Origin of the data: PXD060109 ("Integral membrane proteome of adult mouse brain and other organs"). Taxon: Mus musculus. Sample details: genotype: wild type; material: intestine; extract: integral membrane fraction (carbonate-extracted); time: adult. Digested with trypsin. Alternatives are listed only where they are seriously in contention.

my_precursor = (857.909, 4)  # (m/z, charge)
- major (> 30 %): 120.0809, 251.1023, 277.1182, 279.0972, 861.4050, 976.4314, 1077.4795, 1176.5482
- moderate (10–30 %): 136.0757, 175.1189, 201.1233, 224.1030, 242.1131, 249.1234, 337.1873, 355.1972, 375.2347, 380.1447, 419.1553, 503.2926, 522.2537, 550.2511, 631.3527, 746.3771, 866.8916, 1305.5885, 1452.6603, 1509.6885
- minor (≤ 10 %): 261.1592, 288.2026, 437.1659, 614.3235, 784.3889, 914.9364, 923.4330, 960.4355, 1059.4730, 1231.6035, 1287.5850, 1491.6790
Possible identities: {"DYTGLFFC[Carbamidomethyl]HPLSAPGSLIFEVTDDDQQSLR": 0.99}
Modified residues: carbamidomethylation on C8
Matched intensity: 95%
Backbone bonds with an ion: 17 of 29
Source protein: Cadherin-17 (Cdh17, Q9R100)
Measured neutral mass: 3427.607 Da
Fragment annotation: y1 175.1189; y2 288.2026; y3 375.2347; y4 503.2926; y5 631.3527; y6 746.3771; y7 861.4050; y8 976.4314; y9 1077.4795; y10 1176.5482; y11 1305.5885; y12 1452.6603; b2 279.0972; b3 380.1447; b4 437.1659; b5 550.2511; b13 1509.6885; y5-NH3 614.3235; y9-H2O 1059.4730; y11-H2O 1287.5850; b4-H2O 419.1553; b13-H2O 1491.6790; b16-H2O 2+ 866.8916; b17-H2O 2+ 923.4330; a2 251.1023; a5 522.2537; int(LS) 201.1233; int(PGS-H2O) 224.1030; int(PGS) 242.1131; int(FE-CO) 249.1234; int(LF) 261.1592; int(FE) 277.1182; int(PGSL) 355.1972; F immonium 120.0809; Y immonium 136.0757